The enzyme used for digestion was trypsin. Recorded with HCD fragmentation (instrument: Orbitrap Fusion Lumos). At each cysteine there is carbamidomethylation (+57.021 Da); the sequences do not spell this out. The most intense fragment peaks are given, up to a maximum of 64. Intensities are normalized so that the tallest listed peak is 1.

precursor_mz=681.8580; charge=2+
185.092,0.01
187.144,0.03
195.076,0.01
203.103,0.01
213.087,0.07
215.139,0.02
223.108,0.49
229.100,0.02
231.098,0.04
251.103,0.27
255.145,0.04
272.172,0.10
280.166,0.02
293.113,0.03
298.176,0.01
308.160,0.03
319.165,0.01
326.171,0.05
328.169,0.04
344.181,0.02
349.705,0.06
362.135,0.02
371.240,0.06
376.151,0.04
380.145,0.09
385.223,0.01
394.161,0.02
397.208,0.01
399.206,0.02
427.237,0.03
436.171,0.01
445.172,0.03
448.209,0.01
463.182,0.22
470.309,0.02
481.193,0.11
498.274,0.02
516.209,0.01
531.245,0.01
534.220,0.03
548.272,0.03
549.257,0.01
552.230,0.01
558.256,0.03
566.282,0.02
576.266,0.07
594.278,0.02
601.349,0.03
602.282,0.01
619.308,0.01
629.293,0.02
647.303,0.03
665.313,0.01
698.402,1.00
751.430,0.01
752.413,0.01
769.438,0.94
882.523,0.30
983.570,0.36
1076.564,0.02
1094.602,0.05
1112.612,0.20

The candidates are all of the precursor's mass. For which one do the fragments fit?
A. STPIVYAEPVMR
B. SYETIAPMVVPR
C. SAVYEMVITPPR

Select B (SYETIAPMVVPR).

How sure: 0.99
Peak labels: y2 (272.172), y3 (371.240), y4 (470.309), y5 (601.349), y6 (698.402), y6++ (349.705), y7 (769.438), y7++ (385.223), y8 (882.523), y9 (983.570), y10 (1112.612), b2 (251.103), b3 (380.145), b4 (481.193), b5 (594.278), b6 (665.313), y2-NH3 (255.145), y7-NH3 (752.413), y10-H2O (1094.602), b3-H2O (362.135), b4-H2O (463.182), b5-H2O (576.266), b6-H2O (647.303), a2 (223.108), a5 (566.282), int. TI-CO (187.144), int. ET-CO (203.103), int. ET-H2O (213.087), int. TI (215.139), int. PM (229.100), int. ET (231.098), int. YE (293.113), int. ETI-H2O (326.171), int. PMV (328.169), int. ETI (344.181), int. YET-H2O (376.151), int. YET (394.161), int. APMV (399.206), int. PMVV (427.237)